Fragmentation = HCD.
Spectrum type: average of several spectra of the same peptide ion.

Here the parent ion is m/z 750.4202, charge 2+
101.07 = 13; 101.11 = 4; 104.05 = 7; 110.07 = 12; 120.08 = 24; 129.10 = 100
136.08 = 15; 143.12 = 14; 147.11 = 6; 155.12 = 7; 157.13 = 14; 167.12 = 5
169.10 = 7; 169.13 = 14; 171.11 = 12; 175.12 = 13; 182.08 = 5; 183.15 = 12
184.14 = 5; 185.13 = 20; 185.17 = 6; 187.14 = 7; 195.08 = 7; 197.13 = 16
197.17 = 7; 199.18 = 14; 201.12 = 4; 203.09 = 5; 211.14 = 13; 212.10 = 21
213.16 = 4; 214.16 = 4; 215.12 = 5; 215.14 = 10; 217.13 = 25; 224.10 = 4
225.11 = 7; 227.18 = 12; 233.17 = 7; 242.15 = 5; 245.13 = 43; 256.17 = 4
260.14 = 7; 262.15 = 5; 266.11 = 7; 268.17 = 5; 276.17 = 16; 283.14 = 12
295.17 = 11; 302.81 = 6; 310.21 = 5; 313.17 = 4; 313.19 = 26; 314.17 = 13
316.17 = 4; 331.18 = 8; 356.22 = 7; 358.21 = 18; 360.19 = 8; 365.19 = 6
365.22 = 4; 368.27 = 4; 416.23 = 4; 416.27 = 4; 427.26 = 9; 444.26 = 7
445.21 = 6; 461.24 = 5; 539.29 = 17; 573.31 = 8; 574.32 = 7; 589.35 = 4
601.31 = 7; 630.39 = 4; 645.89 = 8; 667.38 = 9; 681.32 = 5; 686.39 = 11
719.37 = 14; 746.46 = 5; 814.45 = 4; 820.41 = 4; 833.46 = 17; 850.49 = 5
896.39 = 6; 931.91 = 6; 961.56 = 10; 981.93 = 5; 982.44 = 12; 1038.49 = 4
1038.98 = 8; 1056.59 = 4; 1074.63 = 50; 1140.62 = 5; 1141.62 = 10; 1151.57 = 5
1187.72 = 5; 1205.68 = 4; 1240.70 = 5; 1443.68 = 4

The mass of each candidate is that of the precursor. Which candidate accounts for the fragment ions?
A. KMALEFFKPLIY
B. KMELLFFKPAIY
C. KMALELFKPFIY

C.

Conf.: 99%
Identified fragments:
a1 101.11
immonium M 104.05
immonium F 120.08
immonium Y 136.08
y1 182.08
b2 260.14
y2 295.17
b3-H2O 313.17
b3 331.18
a4 416.27
b4 444.26
y4 539.29
b5 573.31
y5 667.38
b6 686.39
y6 814.45
b7 833.46
b8 961.56
y8 1056.59
b10 1205.68
y10 1240.70